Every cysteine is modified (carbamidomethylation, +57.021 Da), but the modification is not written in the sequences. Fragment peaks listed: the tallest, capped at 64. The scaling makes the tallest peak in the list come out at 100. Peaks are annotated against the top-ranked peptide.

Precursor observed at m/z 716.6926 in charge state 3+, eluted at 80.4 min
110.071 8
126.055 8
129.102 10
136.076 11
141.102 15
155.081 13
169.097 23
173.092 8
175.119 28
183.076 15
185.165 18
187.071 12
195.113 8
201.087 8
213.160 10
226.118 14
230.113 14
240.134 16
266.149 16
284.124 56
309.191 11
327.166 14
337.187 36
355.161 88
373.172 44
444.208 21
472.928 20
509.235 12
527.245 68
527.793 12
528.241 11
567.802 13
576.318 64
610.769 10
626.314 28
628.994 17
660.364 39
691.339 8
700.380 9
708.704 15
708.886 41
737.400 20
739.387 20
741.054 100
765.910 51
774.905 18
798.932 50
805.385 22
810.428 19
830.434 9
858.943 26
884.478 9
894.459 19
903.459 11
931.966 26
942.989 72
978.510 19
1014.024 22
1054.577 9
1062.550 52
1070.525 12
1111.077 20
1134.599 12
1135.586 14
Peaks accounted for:
y14-H2O^2	765.910
y11^2	660.364
y1	175.119
y18^2	931.966
y13^2	739.387
y15^2	810.428
y17-H2O^2	894.459
y14^2	774.905
y9	1135.586
b2	187.071
y17^2	903.459
y7	884.478
Imm-H	110.071
Possible sequences: {"ADVGGEAAGTAINHSHMLLQR": "99%"}
Theoretical neutral mass: 2147.0542 Da; Precursor mass error: +0.8 ppm; Matched intensity: 18%; From protein: BTB/POZ domain-containing protein 17 (Btbd17, Q9DB72); Stretches of unproven order: A1-D2, G5-E6, G9-T10, A11-I12, N13-H14, S15-Q20

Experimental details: The sample material stems from Mus musculus. Experimental condition: genotype: wild type; material: forebrain; extract: integral membrane fraction (carbonate-extracted); time: adult. Protein digestion was performed with trypsin.